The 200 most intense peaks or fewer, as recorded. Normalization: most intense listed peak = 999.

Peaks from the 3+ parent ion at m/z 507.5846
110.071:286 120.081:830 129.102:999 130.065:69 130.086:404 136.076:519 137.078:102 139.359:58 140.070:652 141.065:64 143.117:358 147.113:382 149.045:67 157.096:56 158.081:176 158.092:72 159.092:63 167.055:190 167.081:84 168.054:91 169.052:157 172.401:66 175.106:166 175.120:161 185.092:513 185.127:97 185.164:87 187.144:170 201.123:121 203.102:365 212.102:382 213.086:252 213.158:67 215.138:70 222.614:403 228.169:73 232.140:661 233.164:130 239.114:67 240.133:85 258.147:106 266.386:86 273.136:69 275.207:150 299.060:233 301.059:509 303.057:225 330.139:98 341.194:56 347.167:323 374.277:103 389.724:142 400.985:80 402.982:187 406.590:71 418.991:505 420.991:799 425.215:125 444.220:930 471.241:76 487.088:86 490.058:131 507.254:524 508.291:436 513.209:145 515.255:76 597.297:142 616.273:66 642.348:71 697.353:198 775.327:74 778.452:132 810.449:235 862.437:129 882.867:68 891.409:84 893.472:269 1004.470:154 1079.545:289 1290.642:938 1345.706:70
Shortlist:
  ETPNWDFEQVKK 99%
Modified residues: none
Molecular formula: C69H101N17O22
Calculated mass: 1519.7307 Da
Error: +0.8 ppm
Cleavages seen: 8 of 11
Source protein: Alpha-1,2-mannosidase, putative (SAMN05444388_105105, A0A1M5NS02)
Observed mass: 1519.732 Da
Explained peaks:
120.081,F immonium
129.102,y1-H2O
130.086,y1-NH3
147.113,y1
159.092,W immonium
203.102,a2
213.086,b2-H2O
275.207,y2
374.277,y3
389.724,y6++
513.209,internal PNWD
597.297,y9++
778.452,y6
893.472,y7
1079.545,y8
1290.642,y10

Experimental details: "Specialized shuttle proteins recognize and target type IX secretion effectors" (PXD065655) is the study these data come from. Biological source: Flavobacterium johnsoniae. Digestion protease: trypsin. The data come from Q Exactive Plus. Charge deconvolution was applied to those fragments whose charge was readable.